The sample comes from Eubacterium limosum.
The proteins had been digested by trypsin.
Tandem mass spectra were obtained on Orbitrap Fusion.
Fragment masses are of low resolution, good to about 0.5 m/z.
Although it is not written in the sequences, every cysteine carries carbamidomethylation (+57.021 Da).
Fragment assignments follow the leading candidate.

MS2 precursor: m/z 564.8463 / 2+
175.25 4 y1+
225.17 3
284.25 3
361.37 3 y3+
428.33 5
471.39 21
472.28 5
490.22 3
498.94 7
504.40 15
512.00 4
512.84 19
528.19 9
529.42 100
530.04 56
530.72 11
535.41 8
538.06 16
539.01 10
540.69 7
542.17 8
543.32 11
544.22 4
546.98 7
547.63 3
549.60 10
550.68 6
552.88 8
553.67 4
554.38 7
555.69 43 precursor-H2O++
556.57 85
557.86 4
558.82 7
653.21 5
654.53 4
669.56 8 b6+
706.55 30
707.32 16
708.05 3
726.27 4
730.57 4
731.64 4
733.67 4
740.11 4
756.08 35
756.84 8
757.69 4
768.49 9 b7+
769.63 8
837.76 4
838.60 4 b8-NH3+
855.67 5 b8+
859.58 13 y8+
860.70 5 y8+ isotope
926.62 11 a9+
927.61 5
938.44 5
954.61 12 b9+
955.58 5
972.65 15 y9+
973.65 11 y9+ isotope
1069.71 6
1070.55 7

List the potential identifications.
RISVNVVSVR, 98%